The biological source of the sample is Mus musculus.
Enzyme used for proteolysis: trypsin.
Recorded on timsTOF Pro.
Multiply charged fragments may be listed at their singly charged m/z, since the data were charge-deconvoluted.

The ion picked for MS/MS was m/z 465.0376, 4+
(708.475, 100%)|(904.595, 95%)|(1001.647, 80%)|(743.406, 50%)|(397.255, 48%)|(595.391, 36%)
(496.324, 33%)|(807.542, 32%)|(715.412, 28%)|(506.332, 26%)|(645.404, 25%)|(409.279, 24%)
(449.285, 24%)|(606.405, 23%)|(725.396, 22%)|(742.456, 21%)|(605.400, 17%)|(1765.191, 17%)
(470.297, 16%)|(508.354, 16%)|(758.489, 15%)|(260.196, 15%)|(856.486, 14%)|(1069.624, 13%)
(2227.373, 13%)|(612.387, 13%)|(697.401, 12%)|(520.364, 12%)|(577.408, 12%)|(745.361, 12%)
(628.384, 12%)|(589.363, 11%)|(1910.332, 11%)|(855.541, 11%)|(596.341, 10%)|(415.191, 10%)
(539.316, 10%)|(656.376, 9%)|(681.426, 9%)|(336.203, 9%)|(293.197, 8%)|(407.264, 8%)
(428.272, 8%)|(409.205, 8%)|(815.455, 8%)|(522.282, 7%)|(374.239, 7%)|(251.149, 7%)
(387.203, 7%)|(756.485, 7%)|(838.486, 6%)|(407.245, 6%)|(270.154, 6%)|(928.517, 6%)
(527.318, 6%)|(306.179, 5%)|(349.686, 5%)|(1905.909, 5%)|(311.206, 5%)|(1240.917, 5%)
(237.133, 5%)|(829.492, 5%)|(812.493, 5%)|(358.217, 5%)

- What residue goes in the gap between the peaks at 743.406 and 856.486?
  The spacing of 113.080 matches leucine or isoleucine (L/I), whose residue mass is 113.084.

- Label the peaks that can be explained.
  237.133 int VH; 251.149 int HL; 260.196 y(2); 336.203 int VVH; 387.203 int LWS; 397.255 y(3); 407.264 int LPPV; 409.279 int PVLV; 449.285 int LVVH; 470.297 b(4); 496.324 y(4); 506.332 int PPVLV; 595.391 y(5); 605.400 int PPVLVV; 628.384 a(5); 645.404 int PVLVVH; 656.376 b(5); 708.475 y(6); 715.412 a(6); 725.396 b(6)-H2O; 742.456 y(13)-NH3^2; 743.406 b(6); 807.542 y(7); 838.486 b(7)-H2O; 856.486 b(7); 904.595 y(8); 1001.647 y(9)

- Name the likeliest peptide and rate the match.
  KLDLWSLPPVLVVHLK [99%]

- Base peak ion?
  m/z 708.475 is y(6): the last 6 residues (LVVHLK), charge 1+.